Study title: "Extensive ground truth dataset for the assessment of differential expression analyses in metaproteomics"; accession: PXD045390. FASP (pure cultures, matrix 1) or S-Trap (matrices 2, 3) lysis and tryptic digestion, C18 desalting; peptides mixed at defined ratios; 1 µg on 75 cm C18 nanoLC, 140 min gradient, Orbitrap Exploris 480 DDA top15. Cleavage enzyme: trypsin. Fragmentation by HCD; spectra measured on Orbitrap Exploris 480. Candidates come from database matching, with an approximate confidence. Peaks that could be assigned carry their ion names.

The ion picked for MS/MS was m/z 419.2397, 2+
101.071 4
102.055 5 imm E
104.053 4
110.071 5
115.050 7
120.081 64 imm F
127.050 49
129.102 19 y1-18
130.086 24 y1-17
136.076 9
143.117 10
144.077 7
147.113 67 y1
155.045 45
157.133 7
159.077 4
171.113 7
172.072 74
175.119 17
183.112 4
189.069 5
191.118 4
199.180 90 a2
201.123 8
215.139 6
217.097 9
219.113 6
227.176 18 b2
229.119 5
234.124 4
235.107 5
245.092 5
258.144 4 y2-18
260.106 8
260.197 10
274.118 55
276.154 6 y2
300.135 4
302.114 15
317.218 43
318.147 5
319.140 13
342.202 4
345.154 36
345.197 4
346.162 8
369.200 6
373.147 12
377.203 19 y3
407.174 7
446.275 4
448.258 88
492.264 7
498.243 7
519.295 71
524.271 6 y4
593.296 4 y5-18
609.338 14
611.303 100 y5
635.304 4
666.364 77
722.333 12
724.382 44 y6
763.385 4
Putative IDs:
#1 IISFTEK [confident, 98%]
Modifications: none | Chemical formula: C39H64N8O12 | Calculated monoisotopic mass: 836.4644 Da | Explained intensity: 36% | Bond coverage: 6 of 6 | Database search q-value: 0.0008 | Observed mass: 836.465 Da | Residues whose order the peaks leave open: none
Likely interfering peptide: GNFAMGIK (2+), giving 172.072: b2, 260.197: y2, 317.218: y3, 319.140: b3, 448.258: y4, 519.295: y5, 666.364: y6